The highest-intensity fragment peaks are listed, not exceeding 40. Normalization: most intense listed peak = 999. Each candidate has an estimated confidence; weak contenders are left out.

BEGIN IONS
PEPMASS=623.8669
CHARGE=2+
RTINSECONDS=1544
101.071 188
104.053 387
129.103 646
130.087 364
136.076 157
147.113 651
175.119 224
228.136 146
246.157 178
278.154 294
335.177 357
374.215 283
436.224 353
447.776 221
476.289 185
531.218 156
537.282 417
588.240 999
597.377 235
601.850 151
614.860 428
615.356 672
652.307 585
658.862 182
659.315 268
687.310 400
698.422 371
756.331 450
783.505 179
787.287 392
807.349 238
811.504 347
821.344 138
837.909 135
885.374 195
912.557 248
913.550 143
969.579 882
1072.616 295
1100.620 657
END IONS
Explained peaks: y1 (147.113) | y2 (278.154) | y3 (335.177) | y4 (436.224) | b5 (597.377) | b6 (698.422) | b7 (811.504) | b8 (912.557) | b9 (969.579) | b10 (1100.620) | y1-18 (129.103) | y1-17 (130.087) | y10-18 (1072.616) | b8-18(2+) (447.776) | b9-18(2+) (476.289) | p-18(2+) (614.860) | p-17(2+) (615.356) | Imm-M (104.053)
Proposed peptide: RVVLETLTGMK, probability 99%
Theoretical neutral mass: 1245.7115 Da; Observed mass: 1245.719 Da

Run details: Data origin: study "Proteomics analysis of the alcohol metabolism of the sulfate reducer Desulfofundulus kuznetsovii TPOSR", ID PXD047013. The sample comes from Desulfofundulus sp. TPOSR. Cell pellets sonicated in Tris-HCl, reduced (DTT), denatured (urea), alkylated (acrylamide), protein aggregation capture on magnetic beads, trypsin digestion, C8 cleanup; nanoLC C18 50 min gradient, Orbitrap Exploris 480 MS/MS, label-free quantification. Sample details: strain: TPOSR (DSM 110707); genome: GCF_011393055.1; material: cells; treatment: lactate (20 mM) as electron donor; time: mid-exponential phase. Protease: trypsin. Fragment spectra were generated by HCD and measured on Orbitrap Exploris 480.